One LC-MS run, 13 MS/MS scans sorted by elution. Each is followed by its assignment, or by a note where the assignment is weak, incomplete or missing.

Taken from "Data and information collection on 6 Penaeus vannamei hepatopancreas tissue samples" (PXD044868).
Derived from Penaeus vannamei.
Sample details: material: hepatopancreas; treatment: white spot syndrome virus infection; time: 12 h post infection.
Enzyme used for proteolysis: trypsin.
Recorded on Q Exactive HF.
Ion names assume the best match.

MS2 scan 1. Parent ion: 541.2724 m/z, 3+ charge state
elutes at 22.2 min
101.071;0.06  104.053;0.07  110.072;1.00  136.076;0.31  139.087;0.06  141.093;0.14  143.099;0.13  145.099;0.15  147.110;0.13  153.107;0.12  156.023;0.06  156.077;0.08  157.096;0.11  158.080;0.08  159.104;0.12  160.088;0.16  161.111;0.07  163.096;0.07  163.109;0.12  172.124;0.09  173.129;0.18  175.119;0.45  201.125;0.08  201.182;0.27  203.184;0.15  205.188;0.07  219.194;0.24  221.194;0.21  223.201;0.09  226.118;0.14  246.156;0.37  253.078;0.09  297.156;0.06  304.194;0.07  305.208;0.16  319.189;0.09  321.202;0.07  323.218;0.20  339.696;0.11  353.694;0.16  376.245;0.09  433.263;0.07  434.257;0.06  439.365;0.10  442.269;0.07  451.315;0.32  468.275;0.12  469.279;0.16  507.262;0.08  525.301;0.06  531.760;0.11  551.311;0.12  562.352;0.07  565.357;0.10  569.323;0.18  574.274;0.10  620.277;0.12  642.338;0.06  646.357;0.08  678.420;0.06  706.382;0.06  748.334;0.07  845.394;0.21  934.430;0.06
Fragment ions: 175.119 [y1], 246.156 [y2], 620.277 [y6], 748.334 [y7], 845.394 [y8], 468.275 [b1], 569.323 [b2], 706.382 [b3], 353.694 [b3++], 551.311 [b2-H2O], 297.156 [internal-APQ], 101.071 [imm Q], 104.053 [imm M], 110.072 [imm H], 136.076 [imm Y]
What it could be:
  (+304.21)-YTHAPQAMGDAR [very high, 99%]
Chemical formula: C62[13C]7H108N21[15N]O21S; Matched intensity: 38%; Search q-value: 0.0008; From protein: Putative golgi-associated PDZ and coiled-coil motif-containing protein-like (C7M84_011534, A0A3R7SPX9); Residues: 234-245; Order not shown by the fragments: A7-D10

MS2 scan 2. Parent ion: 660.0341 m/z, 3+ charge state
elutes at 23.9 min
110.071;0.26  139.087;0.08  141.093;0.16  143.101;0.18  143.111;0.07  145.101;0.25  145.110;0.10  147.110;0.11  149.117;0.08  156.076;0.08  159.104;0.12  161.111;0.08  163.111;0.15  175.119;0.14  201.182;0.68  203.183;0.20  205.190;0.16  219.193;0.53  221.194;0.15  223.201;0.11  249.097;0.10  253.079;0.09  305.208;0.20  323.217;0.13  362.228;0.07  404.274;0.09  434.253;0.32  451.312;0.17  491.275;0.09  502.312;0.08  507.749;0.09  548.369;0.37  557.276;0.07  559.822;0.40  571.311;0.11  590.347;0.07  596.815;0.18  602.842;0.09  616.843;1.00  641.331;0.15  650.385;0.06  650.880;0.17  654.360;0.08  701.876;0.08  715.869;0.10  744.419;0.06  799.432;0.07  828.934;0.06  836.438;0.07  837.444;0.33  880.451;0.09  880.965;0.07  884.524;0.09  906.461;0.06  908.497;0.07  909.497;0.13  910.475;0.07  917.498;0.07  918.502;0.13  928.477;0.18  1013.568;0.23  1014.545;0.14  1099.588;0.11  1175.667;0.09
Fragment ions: 451.312 [y1], 548.369 [y2], 602.842 [y7++], 744.419 [y10++], 362.228 [b1], 491.275 [b2], 590.347 [b3], 596.815 [b8++], 715.869 [b10++], 654.360 [precursor-NH3+++], 110.071 [imm H]
What it could be:
  (+304.21)-GEVPSRFDTHPK(+304.21) [very high, 99%]
Chemical formula: C74[13C]14H140N24[15N]2O25; Matched intensity: 15%; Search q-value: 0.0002; From protein: Uncharacterized protein (C7M84_007777, A0A3R7P2P3); Residues: 232-243; Order not shown by the fragments: P4-S5, R6-D8, T9-H10

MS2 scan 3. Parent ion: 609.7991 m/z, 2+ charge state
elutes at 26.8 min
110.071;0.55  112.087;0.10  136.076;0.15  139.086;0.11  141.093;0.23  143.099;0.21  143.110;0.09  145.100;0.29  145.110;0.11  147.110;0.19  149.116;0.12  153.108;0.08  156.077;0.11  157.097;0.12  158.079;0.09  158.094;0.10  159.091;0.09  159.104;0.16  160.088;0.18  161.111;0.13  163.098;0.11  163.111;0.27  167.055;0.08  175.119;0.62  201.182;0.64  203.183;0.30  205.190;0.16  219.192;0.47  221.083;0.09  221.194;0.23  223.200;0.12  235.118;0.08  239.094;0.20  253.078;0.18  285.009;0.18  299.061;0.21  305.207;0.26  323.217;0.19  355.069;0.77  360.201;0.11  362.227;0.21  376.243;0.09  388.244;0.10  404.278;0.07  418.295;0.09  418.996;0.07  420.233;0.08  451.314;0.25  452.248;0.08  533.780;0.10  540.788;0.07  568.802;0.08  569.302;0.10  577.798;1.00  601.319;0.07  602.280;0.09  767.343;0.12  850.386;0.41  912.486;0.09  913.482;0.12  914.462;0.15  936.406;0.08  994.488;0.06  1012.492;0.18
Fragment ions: 175.119 [y1], 360.201 [y3], 767.343 [y6], 452.248 [b1], 158.094 [y1-NH3], 577.798 [precursor-CH4SO++], 112.087 [imm R-NH3]
What it could be:
  (+304.21)-M(+15.99)MFENAR [high, 90%]
Chemical formula: C44[13C]7H83N14[15N]O15S2; Matched intensity: 17%; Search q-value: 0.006; From protein: Phosphoinositide phospholipase C (C7M84_022033, A0A3R7T0Z4); Residues: 211-217; Order not shown by the fragments: M2-E4, N5-A6

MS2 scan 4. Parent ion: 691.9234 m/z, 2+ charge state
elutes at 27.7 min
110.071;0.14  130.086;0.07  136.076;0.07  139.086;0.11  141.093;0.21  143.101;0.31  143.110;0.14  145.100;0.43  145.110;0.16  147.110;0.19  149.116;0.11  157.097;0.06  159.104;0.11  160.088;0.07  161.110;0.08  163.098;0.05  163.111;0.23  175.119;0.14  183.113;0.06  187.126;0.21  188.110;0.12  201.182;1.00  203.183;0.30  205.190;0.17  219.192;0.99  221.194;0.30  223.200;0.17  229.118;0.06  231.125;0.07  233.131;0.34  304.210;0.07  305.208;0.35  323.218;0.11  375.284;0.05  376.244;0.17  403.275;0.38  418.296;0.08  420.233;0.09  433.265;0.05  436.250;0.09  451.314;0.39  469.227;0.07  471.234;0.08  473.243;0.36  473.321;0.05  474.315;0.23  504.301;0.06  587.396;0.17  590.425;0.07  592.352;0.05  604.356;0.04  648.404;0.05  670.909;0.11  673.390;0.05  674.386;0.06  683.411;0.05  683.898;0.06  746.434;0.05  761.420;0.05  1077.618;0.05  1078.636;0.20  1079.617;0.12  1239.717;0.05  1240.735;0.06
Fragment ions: 451.314 [y1], 376.244 [b1], 504.301 [b2], 746.434 [b4], 683.411 [precursor-NH3++]
What it could be:
  (+304.21)-AQLEVSK(+304.21) [moderate, 65%]
  none of these [very low, 35%]

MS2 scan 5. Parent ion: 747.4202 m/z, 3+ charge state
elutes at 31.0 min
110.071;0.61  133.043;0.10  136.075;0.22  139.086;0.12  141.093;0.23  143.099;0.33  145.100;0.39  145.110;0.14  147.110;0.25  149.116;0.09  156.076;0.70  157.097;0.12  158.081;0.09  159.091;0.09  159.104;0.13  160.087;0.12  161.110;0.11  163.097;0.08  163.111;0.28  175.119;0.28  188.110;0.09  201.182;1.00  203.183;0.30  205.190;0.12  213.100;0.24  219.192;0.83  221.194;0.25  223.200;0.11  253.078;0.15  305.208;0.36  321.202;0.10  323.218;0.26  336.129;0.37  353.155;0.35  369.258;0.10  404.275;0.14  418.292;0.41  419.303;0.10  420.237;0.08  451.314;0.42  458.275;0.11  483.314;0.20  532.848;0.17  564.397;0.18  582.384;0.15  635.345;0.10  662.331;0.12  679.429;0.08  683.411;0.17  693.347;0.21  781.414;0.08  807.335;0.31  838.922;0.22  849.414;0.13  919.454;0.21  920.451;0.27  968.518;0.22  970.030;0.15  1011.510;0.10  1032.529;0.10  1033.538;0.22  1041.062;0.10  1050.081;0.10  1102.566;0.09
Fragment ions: 451.314 [y1], 564.397 [y2], 679.429 [y3], 418.292 [b1], 781.414 [b8++], 838.922 [b9++], 133.043 [imm C(cam)], 136.075 [imm Y]
What it could be:
  (+304.21)-LGK(+304.21)EC(+57.02)SYDDIK(+304.21) [high, 90%]
Chemical formula: C77[13C]21H162N23[15N]3O30S; Matched intensity: 12%; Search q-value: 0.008; Order not shown by the fragments: G2-D8

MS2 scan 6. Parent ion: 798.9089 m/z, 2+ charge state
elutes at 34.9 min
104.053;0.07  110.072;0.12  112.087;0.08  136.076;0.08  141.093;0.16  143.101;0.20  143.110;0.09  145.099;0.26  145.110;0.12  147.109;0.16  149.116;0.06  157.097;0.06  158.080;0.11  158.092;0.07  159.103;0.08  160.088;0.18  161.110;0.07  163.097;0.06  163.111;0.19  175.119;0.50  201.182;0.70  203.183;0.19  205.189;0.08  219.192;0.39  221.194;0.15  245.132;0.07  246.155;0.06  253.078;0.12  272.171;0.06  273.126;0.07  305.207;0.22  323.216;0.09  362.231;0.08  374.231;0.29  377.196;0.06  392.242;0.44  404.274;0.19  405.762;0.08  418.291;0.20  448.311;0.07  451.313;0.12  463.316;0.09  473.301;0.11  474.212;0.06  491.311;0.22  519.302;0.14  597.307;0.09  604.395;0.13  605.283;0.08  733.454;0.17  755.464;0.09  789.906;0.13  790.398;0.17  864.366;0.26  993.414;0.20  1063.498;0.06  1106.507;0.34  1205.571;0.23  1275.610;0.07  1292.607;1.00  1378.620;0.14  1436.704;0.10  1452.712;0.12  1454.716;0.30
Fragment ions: 175.119 [y1], 246.155 [y2], 377.196 [y3], 605.283 [y5], 864.366 [y7], 993.414 [y8], 1106.507 [y9], 1205.571 [y10], 392.242 [b1], 491.311 [b2], 604.395 [b3], 158.092 [y1-NH3], 474.212 [y4-NH3], 473.301 [b2-H2O], 463.316 [a2], 789.906 [precursor-H2O++], 790.398 [precursor-NH3++], 104.053 [imm M], 112.087 [imm R-NH3]
What it could be:
  (+304.21)-SVLEMQNNMAR [very high, 99%]
Chemical formula: C58[13C]7H113N20[15N]O21S2; Matched intensity: 31%; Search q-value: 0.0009; From protein: Protein disulfide-isomerase (C7M84_000640, A0A423TW07); Residues: 329-339; Order not shown by the fragments: M5-Q6

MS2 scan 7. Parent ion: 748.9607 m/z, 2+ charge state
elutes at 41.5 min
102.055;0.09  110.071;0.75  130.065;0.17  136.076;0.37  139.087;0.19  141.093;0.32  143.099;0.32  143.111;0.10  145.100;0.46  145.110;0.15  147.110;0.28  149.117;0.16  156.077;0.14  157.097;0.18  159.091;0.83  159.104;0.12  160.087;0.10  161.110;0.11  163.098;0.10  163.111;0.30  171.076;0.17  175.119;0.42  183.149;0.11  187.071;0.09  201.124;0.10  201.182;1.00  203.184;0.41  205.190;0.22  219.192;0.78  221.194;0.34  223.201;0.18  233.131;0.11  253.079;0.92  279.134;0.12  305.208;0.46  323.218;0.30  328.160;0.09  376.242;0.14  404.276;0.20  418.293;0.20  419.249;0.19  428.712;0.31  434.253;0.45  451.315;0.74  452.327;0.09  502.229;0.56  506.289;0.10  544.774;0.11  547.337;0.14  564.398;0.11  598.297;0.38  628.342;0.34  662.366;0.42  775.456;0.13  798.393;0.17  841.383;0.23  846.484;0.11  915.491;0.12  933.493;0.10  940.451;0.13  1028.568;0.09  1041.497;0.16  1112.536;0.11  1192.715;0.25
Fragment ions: 451.315 [y1], 564.398 [y2], 434.253 [b1], 547.337 [b2], 662.366 [b3], 775.456 [b4], 846.484 [b5], 915.491 [b6-H2O], 102.055 [imm E]
What it could be:
  (+304.21)-EIDIASLK(+304.21) [high, 90%]
Chemical formula: C53[13C]14H117N15[15N]2O20; Matched intensity: 13%; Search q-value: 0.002; From protein: Putative CAP-Gly domain-containing linker protein 1-like isoform X1 (C7M84_008891, A0A3R7PXD1); Order not shown by the fragments: none

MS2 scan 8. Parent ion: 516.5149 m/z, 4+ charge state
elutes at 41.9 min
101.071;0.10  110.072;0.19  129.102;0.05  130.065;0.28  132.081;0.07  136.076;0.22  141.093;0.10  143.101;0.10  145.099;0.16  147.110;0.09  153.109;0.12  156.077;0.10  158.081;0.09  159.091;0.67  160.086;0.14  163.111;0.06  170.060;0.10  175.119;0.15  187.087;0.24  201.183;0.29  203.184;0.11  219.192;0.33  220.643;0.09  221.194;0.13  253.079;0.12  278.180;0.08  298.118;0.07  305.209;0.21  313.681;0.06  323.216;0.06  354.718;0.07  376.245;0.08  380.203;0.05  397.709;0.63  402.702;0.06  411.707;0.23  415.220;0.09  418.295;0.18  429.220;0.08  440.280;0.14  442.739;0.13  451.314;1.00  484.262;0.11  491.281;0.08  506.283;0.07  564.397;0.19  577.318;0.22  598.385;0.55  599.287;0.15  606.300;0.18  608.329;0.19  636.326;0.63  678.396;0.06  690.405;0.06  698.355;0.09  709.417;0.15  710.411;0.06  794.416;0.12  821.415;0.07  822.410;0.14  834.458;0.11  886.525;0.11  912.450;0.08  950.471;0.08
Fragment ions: 175.119 [y1], 484.262 [y4], 599.287 [y5], 698.355 [y6], 912.450 [y8], 376.245 [b1], 491.281 [b2], 606.300 [b3], 110.072 [imm H], 136.076 [imm Y], 305.209 [intact tag]
What it could be:
  (+304.21)-ADDPTAYIDVVDTAHR [high, 90%]
Chemical formula: C82[13C]7H139N24[15N]O31; Matched intensity: 14%; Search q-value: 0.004; Order not shown by the fragments: P4-I8, D9-V10, T13-H15

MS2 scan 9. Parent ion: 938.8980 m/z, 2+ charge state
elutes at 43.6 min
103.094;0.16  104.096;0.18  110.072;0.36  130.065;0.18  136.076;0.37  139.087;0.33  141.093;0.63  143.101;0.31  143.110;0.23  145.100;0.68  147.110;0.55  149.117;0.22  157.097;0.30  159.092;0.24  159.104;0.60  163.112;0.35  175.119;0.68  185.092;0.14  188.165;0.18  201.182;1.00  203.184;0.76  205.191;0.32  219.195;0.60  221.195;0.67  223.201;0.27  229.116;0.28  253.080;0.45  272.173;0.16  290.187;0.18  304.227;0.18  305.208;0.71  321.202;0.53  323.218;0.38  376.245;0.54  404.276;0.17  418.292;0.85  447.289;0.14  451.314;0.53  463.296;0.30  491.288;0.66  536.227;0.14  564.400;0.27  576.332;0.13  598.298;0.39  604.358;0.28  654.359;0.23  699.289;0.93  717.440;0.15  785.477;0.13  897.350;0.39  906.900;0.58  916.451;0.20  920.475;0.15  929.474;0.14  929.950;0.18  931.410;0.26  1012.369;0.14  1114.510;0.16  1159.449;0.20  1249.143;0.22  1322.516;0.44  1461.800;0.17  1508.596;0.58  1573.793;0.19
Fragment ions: 175.119 [y1], 536.227 [y5], 699.289 [y6], 491.288 [b1], 654.359 [b2], 916.451 [b4], 897.350 [y8-CH4SO], 1159.449 [y10-CH4SO], 1322.516 [y11-CH4SO], 1114.510 [b6-CH4SO], 463.296 [a1], 906.900 [precursor-CH4SO++], 136.076 [imm Y], 159.092 [imm W]
What it could be:
  (+304.21)-WYFDM(+15.99)DYGGC(+57.02)SR [very high, 99%]
Chemical formula: C76[13C]7H113N20[15N]O25S2; Matched intensity: 24%; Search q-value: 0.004; From protein: Lacunin (C7M84_016398, A0A423SN99); Residues: 294-305; Order not shown by the fragments: F3-D4, M5-D6, G8-S11

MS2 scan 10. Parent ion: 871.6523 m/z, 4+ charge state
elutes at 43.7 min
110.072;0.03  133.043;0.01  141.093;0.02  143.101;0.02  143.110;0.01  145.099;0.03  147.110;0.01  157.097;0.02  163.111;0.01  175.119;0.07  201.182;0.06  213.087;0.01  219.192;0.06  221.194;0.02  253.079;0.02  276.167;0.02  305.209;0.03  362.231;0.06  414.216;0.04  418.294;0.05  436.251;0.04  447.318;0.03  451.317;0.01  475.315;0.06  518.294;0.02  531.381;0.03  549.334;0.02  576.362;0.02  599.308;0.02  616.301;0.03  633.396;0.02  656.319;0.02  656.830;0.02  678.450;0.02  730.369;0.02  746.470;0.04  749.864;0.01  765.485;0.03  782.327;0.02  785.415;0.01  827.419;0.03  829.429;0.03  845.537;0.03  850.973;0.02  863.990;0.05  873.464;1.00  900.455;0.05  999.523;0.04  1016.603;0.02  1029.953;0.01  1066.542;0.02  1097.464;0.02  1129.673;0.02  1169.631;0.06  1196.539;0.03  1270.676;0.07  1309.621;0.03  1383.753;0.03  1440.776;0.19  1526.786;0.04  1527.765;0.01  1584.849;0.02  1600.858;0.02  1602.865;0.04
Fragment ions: 175.119 [y1], 276.167 [y2], 518.294 [y4], 730.369 [y6], 827.419 [y7], 414.216 [y7++], 1066.542 [y10], 1029.953 [y18++], 418.294 [b1], 531.381 [b2], 678.450 [b3], 765.485 [b4], 616.301 [y5-NH3], 133.043 [imm C(cam)]
What it could be:
  (+304.21)-LLFSPDQC(+57.02)C(+57.02)STDEEC(+57.02)RDPAAPPDLETR [high, 90%]
Chemical formula: C137[13C]7H227N40[15N]O53S3; Matched intensity: 14%; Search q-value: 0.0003; From protein: Pacifastin light chain (C7M84_012148, A0A423SZH0); Residues: 725-751; Order not shown by the fragments: P5-C9, S10-D17, P18-A20, P22-D23, L24-E25

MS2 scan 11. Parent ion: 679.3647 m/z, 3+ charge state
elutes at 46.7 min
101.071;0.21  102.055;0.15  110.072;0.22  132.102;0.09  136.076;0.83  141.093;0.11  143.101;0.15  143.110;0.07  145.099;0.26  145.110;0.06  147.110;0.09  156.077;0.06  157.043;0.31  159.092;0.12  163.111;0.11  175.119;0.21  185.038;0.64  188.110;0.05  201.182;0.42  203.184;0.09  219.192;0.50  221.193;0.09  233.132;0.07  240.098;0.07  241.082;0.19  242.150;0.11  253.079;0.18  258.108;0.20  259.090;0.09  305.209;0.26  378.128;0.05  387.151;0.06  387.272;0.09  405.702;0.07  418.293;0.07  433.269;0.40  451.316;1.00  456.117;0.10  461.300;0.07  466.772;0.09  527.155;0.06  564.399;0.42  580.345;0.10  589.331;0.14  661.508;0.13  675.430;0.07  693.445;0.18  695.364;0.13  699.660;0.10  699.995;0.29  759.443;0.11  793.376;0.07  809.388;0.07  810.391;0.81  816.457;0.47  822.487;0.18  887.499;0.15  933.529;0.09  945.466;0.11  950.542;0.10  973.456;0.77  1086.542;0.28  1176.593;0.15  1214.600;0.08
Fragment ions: 451.316 [y1], 564.399 [y2], 693.445 [y3], 822.487 [y4], 950.542 [y5], 433.269 [b1], 580.345 [b2], 695.364 [b3], 810.391 [b4], 973.456 [b5], 1086.542 [b6], 1214.600 [b7], 675.430 [y3-H2O], 933.529 [y5-NH3], 466.772 [y5-H2O++], 793.376 [b4-NH3], 945.466 [a5], 240.098 [internal-QE-H2O], 241.082 [internal-EE-H2O], 242.150 [internal-LQ], 258.108 [internal-QE], 259.090 [internal-EE], 378.128 [internal-FDD], 387.151 [internal-QEE], 101.071 [imm Q], 102.055 [imm E], 136.076 [imm Y]
What it could be:
  (+304.21)-QFDDYLQEELK(+304.21) [very high, 99%]
Chemical formula: C78[13C]14H142N20[15N]2O29; Matched intensity: 52%; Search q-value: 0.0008; From protein: Septin (C7M84_023431, A0A3R7QM24); Residues: 73-83; Order not shown by the fragments: none

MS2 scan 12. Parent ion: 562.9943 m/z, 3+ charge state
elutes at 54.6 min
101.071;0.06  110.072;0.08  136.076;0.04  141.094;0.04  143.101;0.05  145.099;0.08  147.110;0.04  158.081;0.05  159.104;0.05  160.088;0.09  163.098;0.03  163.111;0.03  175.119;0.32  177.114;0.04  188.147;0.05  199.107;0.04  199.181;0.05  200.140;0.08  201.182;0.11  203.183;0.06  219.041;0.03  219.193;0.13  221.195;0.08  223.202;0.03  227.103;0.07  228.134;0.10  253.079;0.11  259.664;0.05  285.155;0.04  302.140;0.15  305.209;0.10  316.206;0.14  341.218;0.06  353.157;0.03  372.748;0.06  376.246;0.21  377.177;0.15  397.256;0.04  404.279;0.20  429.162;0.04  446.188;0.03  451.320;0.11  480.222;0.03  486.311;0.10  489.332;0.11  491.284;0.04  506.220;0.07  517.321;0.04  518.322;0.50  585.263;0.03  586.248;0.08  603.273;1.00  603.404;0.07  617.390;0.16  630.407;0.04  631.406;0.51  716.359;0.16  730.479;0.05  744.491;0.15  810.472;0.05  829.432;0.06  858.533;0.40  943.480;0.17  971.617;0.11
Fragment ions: 175.119 [y1], 377.177 [y3], 506.220 [y4], 603.273 [y5], 302.140 [y5++], 716.359 [y6], 829.432 [y7], 943.480 [y8], 404.279 [b1], 518.322 [b2], 631.406 [b3], 744.491 [b4], 858.533 [b5], 971.617 [b6], 585.263 [y5-H2O], 586.248 [y5-NH3], 603.404 [a3], 199.107 [internal-PE-CO], 200.140 [internal-NL-CO], 227.103 [internal-PE], 228.134 [internal-NL], 341.218 [internal-NLL], 429.162 [internal-PESD]
What it could be:
  (+304.21)-VNLLNLLPESDR [very high, 99%]
Chemical formula: C67[13C]7H127N20[15N]O23; Matched intensity: 62%; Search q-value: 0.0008; Order not shown by the fragments: S10-D11

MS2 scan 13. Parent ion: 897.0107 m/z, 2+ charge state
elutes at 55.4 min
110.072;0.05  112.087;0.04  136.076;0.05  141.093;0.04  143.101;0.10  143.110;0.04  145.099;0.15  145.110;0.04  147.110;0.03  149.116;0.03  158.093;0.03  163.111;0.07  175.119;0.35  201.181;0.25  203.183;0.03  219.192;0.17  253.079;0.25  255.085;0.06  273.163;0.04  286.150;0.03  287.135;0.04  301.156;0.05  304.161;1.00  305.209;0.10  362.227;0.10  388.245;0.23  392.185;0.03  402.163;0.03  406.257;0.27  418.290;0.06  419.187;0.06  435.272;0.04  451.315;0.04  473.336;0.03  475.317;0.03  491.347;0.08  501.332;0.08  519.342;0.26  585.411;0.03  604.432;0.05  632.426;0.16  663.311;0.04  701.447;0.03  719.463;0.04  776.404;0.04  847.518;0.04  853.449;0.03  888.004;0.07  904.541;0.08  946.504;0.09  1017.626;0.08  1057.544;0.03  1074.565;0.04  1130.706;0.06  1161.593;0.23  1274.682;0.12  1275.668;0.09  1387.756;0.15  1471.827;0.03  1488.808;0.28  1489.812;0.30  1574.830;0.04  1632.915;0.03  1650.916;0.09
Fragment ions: 175.119 [y1], 304.161 [y2], 419.187 [y3], 663.311 [y5], 776.404 [y6], 946.504 [y8], 1074.565 [y9], 1161.593 [y10], 1274.682 [y11], 1387.756 [y12], 406.257 [b1], 519.342 [b2], 632.426 [b3], 719.463 [b4], 847.518 [b5], 904.541 [b6], 1017.626 [b7], 1130.706 [b8], 158.093 [y1-NH3], 286.150 [y2-H2O], 287.135 [y2-NH3], 402.163 [y3-NH3], 1057.544 [y9-NH3], 501.332 [b2-H2O], 701.447 [b4-H2O], 1471.827 [b11-H2O], 491.347 [a2], 604.432 [a3], 888.004 [precursor-H2O++], 112.087 [imm R-NH3]
What it could be:
  (+304.21)-TLISQGLLMLDER [very high, 99%]
Chemical formula: C71[13C]7H137N20[15N]O24S; Matched intensity: 55%; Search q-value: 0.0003; From protein: Staphylococcal nuclease domain-containing protein 1 (C7M84_008091, A0A423TAD8); Residues: 1170-1182; Order not shown by the fragments: M9-L10